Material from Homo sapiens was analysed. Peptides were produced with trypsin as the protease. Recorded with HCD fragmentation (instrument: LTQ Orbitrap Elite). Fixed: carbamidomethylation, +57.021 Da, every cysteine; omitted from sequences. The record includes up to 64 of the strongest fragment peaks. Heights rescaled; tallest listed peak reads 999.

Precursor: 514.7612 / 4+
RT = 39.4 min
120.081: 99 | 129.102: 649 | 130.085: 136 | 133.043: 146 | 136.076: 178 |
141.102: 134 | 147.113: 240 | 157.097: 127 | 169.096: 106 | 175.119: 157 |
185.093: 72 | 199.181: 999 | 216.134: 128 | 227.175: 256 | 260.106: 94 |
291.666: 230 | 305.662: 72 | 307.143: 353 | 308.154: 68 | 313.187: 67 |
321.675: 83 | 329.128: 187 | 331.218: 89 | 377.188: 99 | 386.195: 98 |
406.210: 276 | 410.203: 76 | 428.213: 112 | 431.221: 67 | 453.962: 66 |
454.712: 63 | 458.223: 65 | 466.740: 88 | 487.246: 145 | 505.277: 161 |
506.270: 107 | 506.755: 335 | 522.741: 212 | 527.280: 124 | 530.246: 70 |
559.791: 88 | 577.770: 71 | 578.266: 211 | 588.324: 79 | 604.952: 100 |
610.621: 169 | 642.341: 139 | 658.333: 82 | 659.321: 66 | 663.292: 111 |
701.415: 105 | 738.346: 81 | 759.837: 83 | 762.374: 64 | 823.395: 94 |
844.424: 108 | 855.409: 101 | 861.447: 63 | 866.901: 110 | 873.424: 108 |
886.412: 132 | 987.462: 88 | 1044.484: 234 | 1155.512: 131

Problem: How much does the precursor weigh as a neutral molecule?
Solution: Subtract 1.00728 from the m/z and multiply the result by 4: 2055.016 Da.

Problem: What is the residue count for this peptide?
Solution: 18 residues in total.

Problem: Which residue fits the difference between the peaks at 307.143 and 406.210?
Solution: Peak-to-peak difference 99.067; matches valine (V), residue mass 99.068.

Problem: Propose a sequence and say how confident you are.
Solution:
1. LLPSKDVMQGTDEHVVCK (confidence 99%)

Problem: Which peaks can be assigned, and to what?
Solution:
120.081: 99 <?> | 129.102: 649 <y1-H2O> | 130.085: 136 <y1-NH3> | 133.043: 146 <Imm-C(cam)> | 136.076: 178 <?> |
141.102: 134 <?> | 147.113: 240 <y1> | 157.097: 127 <internal PS-CO> | 169.096: 106 <?> | 175.119: 157 <?> |
185.093: 72 <internal PS> | 199.181: 999 <a2> | 216.134: 128 <internal SK> | 227.175: 256 <b2> | 260.106: 94 <internal MQ> |
291.666: 230 <?> | 305.662: 72 <?> | 307.143: 353 <y2> | 308.154: 68 <?> | 313.187: 67 <internal PSK> |
321.675: 83 <y5++> | 329.128: 187 <?> | 331.218: 89 <?> | 377.188: 99 <y6-H2O++> | 386.195: 98 <y6++> |
406.210: 276 <y3> | 410.203: 76 <?> | 428.213: 112 <internal PSKD> | 431.221: 67 <?> | 453.962: 66 <?> |
454.712: 63 <?> | 458.223: 65 <?> | 466.740: 88 <?> | 487.246: 145 <?> | 505.277: 161 <y4> |
506.270: 107 <?> | 506.755: 335 <?> | 522.741: 212 <y9++> | 527.280: 124 <internal PSKDV> | 530.246: 70 <?> |
559.791: 88 <?> | 577.770: 71 <y10-H2O++> | 578.266: 211 <y15+++> | 588.324: 79 <?> | 604.952: 100 <?> |
610.621: 169 <y16+++> | 642.341: 139 <y5> | 658.333: 82 <?> | 659.321: 66 <?> | 663.292: 111 <?> |
701.415: 105 <?> | 738.346: 81 <?> | 759.837: 83 <?> | 762.374: 64 <?> | 823.395: 94 <y14++> |
844.424: 108 <?> | 855.409: 101 <?> | 861.447: 63 <?> | 866.901: 110 <y15++> | 873.424: 108 <?> |
886.412: 132 <y7> | 987.462: 88 <y8> | 1044.484: 234 <y9> | 1155.512: 131 <y10-NH3>

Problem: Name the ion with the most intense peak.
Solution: The peak at m/z 199.181 is the ion a2, which here means the first 2 residues (LL), charge 1+, minus CO.